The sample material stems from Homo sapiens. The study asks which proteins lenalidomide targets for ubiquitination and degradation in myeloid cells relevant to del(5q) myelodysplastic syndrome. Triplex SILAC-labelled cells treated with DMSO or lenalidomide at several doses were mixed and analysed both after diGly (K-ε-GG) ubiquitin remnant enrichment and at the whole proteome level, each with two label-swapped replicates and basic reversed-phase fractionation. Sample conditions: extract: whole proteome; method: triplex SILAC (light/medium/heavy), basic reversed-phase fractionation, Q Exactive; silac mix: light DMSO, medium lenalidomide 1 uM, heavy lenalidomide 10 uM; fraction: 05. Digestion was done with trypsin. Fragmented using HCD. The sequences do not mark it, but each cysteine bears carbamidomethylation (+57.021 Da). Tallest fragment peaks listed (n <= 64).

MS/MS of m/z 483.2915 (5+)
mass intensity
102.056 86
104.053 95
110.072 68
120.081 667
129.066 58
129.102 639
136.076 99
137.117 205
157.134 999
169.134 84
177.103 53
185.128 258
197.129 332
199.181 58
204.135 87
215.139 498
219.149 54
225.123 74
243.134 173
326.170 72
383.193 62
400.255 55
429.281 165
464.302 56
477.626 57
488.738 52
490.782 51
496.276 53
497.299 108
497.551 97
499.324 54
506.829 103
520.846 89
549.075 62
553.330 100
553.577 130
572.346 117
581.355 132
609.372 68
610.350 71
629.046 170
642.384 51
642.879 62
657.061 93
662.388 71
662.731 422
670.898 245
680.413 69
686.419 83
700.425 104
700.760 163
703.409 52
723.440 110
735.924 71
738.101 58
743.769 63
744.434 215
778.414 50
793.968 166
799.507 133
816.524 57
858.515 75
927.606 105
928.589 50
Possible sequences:
1. ALELTGLKVFGNEIKLEKPKGK (very strong, 99%)
Mods: none
Calculated mass: 2411.4152 Da
Precursor error: +2.5 ppm
Backbone bonds with an ion: 15 of 21
Protein's organism: Homo sapiens
Observed mass: 2411.421 Da
Annotated peaks: 102.056 -> Imm-E, 120.081 -> Imm-F, 129.102 -> y1-H2O, 157.134 -> a2, 185.128 -> b2, 197.129 -> internal LT-H2O, 204.135 -> y2, 215.139 -> internal LT, 225.123 -> internal LE-H2O, 243.134 -> internal LE, 400.255 -> y7²⁺, 429.281 -> y4, 464.302 -> y8²⁺, 499.324 -> internal KLEK, 520.846 -> y9²⁺, 572.346 -> y15³⁺, 629.046 -> y17³⁺, 642.384 -> y11²⁺, 662.388 -> y12-NH3²⁺, 662.731 -> y18³⁺, 670.898 -> y12²⁺, 686.419 -> y6, 700.425 -> y19³⁺, 700.760 -> y19³⁺ iso1, 735.924 -> y13-NH3²⁺, 744.434 -> y13²⁺, 793.968 -> y14²⁺, 799.507 -> y7, 927.606 -> y8